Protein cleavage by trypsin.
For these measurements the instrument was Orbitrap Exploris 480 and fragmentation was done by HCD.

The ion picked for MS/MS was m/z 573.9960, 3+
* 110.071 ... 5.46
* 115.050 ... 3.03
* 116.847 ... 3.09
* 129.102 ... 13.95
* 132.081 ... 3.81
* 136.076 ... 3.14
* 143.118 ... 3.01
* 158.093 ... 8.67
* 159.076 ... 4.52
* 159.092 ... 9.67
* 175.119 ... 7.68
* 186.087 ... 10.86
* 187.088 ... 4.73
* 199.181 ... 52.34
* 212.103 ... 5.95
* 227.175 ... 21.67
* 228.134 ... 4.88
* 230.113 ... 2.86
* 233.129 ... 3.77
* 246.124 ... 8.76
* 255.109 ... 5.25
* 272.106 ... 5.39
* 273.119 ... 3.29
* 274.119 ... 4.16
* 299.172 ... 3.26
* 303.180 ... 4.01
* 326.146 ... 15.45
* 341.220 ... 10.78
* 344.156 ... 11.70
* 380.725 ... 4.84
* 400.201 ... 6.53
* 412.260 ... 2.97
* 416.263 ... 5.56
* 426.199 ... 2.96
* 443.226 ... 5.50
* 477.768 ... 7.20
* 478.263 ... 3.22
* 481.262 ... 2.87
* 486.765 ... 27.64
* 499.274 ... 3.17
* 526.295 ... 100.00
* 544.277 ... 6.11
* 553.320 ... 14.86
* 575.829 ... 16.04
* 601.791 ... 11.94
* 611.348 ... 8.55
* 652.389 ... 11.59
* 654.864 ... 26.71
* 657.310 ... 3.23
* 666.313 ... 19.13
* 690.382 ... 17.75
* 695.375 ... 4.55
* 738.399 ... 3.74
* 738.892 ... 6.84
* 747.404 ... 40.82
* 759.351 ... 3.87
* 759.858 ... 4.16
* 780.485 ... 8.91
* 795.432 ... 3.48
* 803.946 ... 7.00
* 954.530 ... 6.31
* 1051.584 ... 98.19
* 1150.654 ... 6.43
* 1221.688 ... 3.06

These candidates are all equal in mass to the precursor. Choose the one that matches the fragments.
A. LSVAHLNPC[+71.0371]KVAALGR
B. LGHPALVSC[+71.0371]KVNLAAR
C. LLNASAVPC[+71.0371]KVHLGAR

Option C. Per candidate, the matched b and y ions number 3 for A, 2 for B and 21 for C.

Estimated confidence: 90%
Assigned peaks: y1 at 175.119, y3 at 303.180, y4 at 416.263, y5 at 553.320, y6 at 652.389, y7 at 780.485, y8 at 954.530, y8++ at 477.768, y9 at 1051.584, y9++ at 526.295, y10 at 1150.654, y10++ at 575.829, y11 at 1221.688, y11++ at 611.348, y12++ at 654.864, y13++ at 690.382, y14++ at 747.404, y15++ at 803.946, b2 at 227.175, b3 at 341.220, b4 at 412.260, y1-NH3 at 158.093, y14-H2O++ at 738.399, y14-NH3++ at 738.892, y15-NH3++ at 795.432, a2 at 199.181, int. AS at 159.076, int. NA at 186.087, int. ASA-H2O at 212.103, int. LN at 228.134, int. ASA at 230.113, int. NAS-H2O at 255.109, int. PC[+71.0371] at 272.106, int. NAS at 273.119, int. LNA at 299.172, int. NASA at 344.156, int. PC[+71.0371]K at 400.201, int. VPC[+71.0371]K at 499.274, imm(H) at 110.071